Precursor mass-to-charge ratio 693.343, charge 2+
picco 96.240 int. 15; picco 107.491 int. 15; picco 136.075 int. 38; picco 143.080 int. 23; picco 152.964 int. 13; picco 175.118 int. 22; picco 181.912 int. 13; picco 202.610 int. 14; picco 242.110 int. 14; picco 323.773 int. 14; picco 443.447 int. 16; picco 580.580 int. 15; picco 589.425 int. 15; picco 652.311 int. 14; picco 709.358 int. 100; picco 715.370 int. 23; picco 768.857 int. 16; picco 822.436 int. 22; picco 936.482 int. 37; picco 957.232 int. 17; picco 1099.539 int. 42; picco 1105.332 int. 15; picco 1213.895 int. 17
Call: AAGSYNLGNSIYR
Match confidence: very high
PTMs: none
Chemical formula: C60H92N18O20
Share of listed intensity explained: 54%
Cleavages seen: 6 of 12
Protein: Tetratricopeptide repeat-containing protein (SAMN05444388_10994, A0A1M5S280)
Position in protein: 55-67
Neutral mass: 1384.671 Da
Order not fixed by the main ion series: G3-S4, G8-Y12
Ion assignments:
picco 96.240 int. 15 ?; picco 107.491 int. 15 ?; picco 136.075 int. 38 immonium Y; picco 143.080 int. 23 b2; picco 152.964 int. 13 ?; picco 175.118 int. 22 y1; picco 181.912 int. 13 ?; picco 202.610 int. 14 ?; picco 242.110 int. 14 ?; picco 323.773 int. 14 ?; picco 443.447 int. 16 ?; picco 580.580 int. 15 ?; picco 589.425 int. 15 ?; picco 652.311 int. 14 ?; picco 709.358 int. 100 y6; picco 715.370 int. 23 ?; picco 768.857 int. 16 ?; picco 822.436 int. 22 y7; picco 936.482 int. 37 y8; picco 957.232 int. 17 ?; picco 1099.539 int. 42 y9; picco 1105.332 int. 15 ?; picco 1213.895 int. 17 ?

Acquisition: Sample species: Flavobacterium johnsoniae. The digestion used trypsin. The instrument in this experiment was Q Exactive Plus. The peak lists were processed by MaxQuant, which moves fragments of known charge to their 1+ m/z.